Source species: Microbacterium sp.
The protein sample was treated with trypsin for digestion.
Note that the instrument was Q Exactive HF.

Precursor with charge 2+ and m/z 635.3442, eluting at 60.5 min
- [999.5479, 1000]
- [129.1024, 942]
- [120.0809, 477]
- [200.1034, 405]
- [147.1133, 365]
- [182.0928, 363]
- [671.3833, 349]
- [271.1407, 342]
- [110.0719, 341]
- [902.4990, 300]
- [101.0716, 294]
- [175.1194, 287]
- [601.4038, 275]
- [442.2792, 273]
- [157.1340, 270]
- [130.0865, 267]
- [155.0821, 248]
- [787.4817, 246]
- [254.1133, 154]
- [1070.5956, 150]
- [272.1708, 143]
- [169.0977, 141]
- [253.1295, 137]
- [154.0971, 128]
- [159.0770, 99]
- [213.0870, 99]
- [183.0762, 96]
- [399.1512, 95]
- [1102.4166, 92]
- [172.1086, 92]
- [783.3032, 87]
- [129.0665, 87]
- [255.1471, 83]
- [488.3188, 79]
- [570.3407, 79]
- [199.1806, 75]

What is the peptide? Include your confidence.
  QAAPDADILSIR	firm, 99%

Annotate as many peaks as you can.
175.12 is y1, 488.32 is y4, 601.40 is y5, 902.50 is y8, 999.55 is y9, 1070.60 is y10, 200.10 is b2, 271.14 is b3, 182.09 is b2-H2O, 183.08 is b2-NH3, 253.13 is b3-H2O, 254.11 is b3-NH3, 101.07 is a1, 172.11 is a2, 169.10 is AP internal, 213.09 is PD internal, 399.15 is PDAD internal

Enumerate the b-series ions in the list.
b2 and b3.

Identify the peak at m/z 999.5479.
m/z 999.5479, ion y9, the last 9 residues (PDADILSIR), charge 1+.

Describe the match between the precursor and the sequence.
The error is +1.1 ppm, given a calculated m/z of 635.3435.

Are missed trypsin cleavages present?
No, none.